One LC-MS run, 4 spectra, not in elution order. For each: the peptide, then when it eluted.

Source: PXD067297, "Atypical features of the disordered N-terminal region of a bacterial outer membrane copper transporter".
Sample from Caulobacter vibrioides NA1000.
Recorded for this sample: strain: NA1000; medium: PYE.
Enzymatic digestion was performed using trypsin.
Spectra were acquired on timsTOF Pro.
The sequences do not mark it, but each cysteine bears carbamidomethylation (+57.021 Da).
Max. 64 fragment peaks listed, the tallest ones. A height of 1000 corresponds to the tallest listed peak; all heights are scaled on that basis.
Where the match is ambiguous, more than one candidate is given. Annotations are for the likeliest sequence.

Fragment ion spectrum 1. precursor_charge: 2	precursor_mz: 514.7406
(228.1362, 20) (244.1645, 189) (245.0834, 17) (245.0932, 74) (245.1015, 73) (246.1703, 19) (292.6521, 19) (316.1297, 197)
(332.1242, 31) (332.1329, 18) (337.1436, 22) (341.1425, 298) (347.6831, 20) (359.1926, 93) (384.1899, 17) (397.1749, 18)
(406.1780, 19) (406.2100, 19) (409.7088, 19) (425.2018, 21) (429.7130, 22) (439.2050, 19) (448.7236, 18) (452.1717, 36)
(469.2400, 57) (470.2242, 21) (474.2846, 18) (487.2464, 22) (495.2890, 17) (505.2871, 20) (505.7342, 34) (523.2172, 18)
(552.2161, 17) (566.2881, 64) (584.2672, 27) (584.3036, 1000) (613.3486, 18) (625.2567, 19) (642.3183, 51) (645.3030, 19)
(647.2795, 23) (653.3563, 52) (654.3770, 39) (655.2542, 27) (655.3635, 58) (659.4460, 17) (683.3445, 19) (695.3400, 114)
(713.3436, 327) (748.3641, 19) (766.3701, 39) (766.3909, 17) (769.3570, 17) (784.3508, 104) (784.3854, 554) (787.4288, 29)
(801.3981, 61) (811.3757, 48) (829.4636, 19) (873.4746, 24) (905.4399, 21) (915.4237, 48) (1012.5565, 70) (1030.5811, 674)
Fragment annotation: y2 (244.1645); y3 (359.1926); y4 (487.2464); y5 (584.3036); y5 2+ (292.6521); y6 (713.3436); y7 (784.3854); y8 (915.4237); b2 (245.0932); b3 (316.1297); y4-H2O (469.2400); y4-NH3 (470.2242); y5-H2O (566.2881); y6-H2O (695.3400); y7-H2O (766.3701); parent-H2O 2+ (505.7342); internal MAE (332.1242); internal PQD (341.1425)
Candidates:
- (ac)-AMAEPQDPK, 99%
RT: 19.7 min

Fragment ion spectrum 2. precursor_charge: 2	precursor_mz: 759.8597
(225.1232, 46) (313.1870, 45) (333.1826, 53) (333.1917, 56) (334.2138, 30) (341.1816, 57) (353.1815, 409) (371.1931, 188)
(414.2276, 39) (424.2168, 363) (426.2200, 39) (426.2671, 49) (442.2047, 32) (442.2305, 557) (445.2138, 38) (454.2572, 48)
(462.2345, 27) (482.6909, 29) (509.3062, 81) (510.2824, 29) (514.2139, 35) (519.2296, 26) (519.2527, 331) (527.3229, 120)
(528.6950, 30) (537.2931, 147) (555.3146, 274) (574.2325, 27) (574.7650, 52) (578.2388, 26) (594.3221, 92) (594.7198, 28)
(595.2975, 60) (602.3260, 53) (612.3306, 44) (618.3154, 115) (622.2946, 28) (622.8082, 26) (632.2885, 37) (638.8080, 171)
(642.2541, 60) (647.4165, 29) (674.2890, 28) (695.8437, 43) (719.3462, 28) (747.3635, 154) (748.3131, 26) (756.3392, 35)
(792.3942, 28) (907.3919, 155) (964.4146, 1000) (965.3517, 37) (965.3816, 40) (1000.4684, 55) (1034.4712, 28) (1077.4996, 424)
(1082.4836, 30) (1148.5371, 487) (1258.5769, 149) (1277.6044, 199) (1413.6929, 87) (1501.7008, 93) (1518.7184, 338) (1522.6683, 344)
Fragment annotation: y3 (333.1917); y4 (462.2345); y5 (519.2527); y6 (618.3154); y7 (747.3635); y8 (907.3919); y9 (964.4146); y10 (1077.4996); y11 (1148.5371); y11 2+ (574.7650); y12 2+ (638.8080); b3 (371.1931); b4 (442.2305); b5 (555.3146); b6 (612.3306); b9 (1000.4684); y12-H2O (1258.5769); b2-H2O (225.1232); b3-H2O (353.1815); b4-H2O (424.2168); b6-H2O (594.3221); a5 (527.3229); parent (1518.7184); internal LQA (313.1870)
Candidates:
- ELQALGCEVGESAR, 99%
RT: 28.3 min

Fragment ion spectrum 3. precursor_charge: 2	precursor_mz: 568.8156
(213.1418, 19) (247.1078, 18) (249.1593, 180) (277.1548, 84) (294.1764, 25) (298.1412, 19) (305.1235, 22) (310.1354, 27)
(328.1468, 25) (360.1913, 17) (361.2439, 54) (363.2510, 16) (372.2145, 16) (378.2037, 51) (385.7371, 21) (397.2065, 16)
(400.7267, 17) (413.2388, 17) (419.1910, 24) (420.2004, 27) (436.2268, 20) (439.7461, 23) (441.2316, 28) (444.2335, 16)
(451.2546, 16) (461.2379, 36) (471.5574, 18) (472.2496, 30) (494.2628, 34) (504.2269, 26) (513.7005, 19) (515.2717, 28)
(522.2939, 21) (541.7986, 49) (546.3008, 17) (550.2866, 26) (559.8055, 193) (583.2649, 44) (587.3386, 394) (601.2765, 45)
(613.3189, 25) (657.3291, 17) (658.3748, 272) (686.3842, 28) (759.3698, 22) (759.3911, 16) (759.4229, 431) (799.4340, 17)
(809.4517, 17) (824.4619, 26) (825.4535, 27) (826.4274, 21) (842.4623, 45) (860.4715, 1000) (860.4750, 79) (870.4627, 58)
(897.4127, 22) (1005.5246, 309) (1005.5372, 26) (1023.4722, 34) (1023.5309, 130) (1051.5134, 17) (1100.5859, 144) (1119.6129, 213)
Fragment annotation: y3 (361.2439); y5 (587.3386); y5 2+ (294.1764); y6 (658.3748); y7 (759.4229); y8 (860.4715); y9 (1023.5309); b2 (277.1548); b3 (378.2037); b5 (550.2866); y8-H2O (842.4623); y9-H2O (1005.5246); b3-H2O (360.1913); b4-H2O (461.2379); a2 (249.1593); a5 (522.2939); parent-H2O 2+ (559.8055); internal APE (298.1412); internal PETL (441.2316)
Candidates:
- IYTTAPETLK, 99%
RT: 24.0 min

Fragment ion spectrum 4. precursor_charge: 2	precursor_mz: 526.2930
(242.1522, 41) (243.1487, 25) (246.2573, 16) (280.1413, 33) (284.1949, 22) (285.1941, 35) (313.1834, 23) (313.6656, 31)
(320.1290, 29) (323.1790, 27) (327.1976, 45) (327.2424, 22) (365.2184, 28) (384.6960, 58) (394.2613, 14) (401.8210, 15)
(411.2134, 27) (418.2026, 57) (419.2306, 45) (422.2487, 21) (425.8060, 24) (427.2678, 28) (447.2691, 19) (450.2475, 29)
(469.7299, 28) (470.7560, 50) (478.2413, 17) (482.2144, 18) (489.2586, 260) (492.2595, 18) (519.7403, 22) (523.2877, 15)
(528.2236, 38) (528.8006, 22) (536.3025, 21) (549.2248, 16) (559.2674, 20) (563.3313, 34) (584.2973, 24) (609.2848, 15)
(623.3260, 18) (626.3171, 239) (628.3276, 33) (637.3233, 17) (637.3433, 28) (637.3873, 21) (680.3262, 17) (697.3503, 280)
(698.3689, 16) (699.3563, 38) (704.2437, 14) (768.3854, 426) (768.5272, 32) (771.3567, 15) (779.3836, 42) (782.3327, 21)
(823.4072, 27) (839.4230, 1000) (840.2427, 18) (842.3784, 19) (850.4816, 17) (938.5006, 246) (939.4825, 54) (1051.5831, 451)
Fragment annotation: y4 (489.2586); y5 (626.3171); y5 2+ (313.6656); y6 (697.3503); y7 (768.3854); y7 2+ (384.6960); y8 (839.4230); y9 (938.5006); b3 (284.1949); b6 (563.3313); y5-NH3 (609.2848); y6-NH3 (680.3262); parent (1051.5831); internal AAH (280.1413)
Candidates:
- IVAAAHAGWR, 99%
RT: 18.2 min